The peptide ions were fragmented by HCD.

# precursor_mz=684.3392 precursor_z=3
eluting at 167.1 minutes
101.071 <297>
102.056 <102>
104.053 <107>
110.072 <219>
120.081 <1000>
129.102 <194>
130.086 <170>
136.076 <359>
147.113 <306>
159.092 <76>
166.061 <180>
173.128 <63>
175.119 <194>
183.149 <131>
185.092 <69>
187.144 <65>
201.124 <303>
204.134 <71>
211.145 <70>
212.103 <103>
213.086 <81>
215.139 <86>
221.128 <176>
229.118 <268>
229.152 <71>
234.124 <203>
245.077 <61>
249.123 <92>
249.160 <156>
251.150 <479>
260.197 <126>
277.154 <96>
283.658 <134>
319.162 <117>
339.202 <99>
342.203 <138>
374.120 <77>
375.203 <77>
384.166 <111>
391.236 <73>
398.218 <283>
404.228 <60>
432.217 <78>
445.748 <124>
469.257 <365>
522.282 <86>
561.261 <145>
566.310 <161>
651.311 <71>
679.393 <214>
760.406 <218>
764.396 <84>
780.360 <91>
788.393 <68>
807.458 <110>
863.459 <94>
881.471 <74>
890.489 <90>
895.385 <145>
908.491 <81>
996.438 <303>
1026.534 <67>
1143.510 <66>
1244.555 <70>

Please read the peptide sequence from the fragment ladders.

Precursor (3+) at m/z 684.3392: neutral mass 2049.996 Da.

The y series is read from the C-terminus and starts from water plus a proton (19.018):
y1 147.113: +128.095 = K
y2 260.197: +113.084 = L/I
y3 391.236: +131.039 = M
y4 522.282: +131.046 = M
y5 651.311: +129.029 = E
y6 780.360: +129.049 = E
y7 895.385: +115.025 = D
y8 996.438: +101.053 = T
y9 1143.510: +147.072 = F
y10 1244.555: +101.045 = T
Subtracting the last y ion from MH+: 806.45 = a gap, left open

Reading from the N-terminal end, the b series starts at a proton (1.007):
b2 251.150: +250.143 = possibly H + L/I (order not shown)
b3 398.218: +147.068 = F
b4 469.257: +71.039 = A
b5 566.310: +97.053 = P
b6 679.393: +113.083 = L/I
b7 807.458: +128.065 = Q
b8 908.491: +101.033 = T

These steps get as far as (250.143 Da)FAPLQTFTDEEMMLK, leaving the gaps open. I and L are not distinguished.

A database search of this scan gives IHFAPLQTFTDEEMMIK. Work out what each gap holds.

IH weighs 250.143, for the gap of 250.143.
Peptide mass: 2049.990 Da (calculated).

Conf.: secure
Matched peaks:
mz,ion
101.07,imm Q
102.06,imm E
104.05,imm M
110.07,imm H
120.08,imm F
129.10,y1-18
130.09,y1-17
147.11,y1
183.15,int PL-28
211.15,int PL
221.13,int TF-28
245.08,int DE
249.12,int TF
251.15,b2
260.20,y2
283.66,b5^2
339.20,int PLQ
374.12,int DEE
391.24,y3
398.22,b3
404.23,b7^2
445.75,b8-18^2
469.26,b4
522.28,y4
566.31,b5
651.31,y5
679.39,b6
780.36,y6
807.46,b7
890.49,b8-18
895.39,y7
908.49,b8
996.44,y8
1143.51,y9
1244.56,y10